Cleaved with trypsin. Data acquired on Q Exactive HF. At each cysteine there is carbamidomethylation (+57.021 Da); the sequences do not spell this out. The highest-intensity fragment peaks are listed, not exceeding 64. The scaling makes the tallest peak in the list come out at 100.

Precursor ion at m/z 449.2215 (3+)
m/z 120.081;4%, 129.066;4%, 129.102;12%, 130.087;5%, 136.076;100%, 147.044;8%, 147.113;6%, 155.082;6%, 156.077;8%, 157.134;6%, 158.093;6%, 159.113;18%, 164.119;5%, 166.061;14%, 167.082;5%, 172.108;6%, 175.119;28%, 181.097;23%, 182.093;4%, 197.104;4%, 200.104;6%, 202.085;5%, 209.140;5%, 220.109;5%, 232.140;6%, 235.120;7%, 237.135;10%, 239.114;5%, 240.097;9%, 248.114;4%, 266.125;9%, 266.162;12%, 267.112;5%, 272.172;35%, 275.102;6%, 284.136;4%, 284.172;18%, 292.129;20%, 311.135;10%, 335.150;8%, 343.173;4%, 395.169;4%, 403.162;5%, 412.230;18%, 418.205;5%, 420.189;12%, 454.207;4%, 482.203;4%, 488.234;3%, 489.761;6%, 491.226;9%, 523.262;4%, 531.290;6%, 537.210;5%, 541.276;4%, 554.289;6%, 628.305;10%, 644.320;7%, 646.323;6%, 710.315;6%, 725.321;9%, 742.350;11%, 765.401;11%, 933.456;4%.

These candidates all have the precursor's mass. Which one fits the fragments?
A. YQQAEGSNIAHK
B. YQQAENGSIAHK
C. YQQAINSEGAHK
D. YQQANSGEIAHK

YQQAINSEGAHK, labeled C. The counts of b and y ions that match are 5 for A, 5 for B, 9 for C and 5 for D.

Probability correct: 99%
Annotated peaks:
136.076 → immonium Y
292.129 → b2
412.230 → y4
284.172 → y2
266.162 → y2-H2O
129.102 → y1-H2O
420.189 → b3
742.350 → y7
628.305 → y6
725.321 → y7-NH3
491.226 → b4
266.125 → internal GAH
275.102 → b2-NH3
147.113 → y1
403.162 → b3-NH3
130.087 → y1-NH3
523.262 → y5-H2O
541.276 → y5
395.169 → internal EGAH